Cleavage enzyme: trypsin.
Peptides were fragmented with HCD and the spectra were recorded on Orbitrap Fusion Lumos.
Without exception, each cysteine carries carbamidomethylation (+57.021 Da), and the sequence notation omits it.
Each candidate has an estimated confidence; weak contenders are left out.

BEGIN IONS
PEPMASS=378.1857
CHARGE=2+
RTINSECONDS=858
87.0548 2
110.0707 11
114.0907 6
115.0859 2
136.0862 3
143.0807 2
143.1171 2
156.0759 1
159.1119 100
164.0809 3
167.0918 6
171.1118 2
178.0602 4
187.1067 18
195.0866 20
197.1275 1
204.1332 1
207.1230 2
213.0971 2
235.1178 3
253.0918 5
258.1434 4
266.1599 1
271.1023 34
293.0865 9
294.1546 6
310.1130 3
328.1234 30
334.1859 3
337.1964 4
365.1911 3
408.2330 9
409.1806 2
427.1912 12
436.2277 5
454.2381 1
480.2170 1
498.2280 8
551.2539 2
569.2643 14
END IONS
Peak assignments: 271.10 (y2 +HD) | 328.12 (y3 +G) | 427.19 (y4 +V) | 498.23 (y5 +A) | 569.26 (y6 +A) | 187.11 (b2 +SV) | 258.14 (b3 +A) | 253.09 (y2-H2O) | 310.11 (y3-H2O) | 409.18 (y4-H2O) | 480.22 (y5-H2O) | 551.25 (y6-H2O) | 159.11 (a2) | 115.09 (internal AA-CO) | 143.08 (internal AA) | 143.12 (internal VA-CO) | 167.09 (internal GH-CO) | 171.11 (internal VA) | 195.09 (internal GH) | 294.15 (internal VGH) | 365.19 (internal AVGH) | 110.07 (immonium H)
Proposed sequence: SVAAVGHD
ID confidence: near certain, 99%
Modified residues: none; Formula: C31H50N10O12; Precursor mass error: -5.4 ppm; Bonds covered: 5 of 7; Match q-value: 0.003; Observed mass: 754.357 Da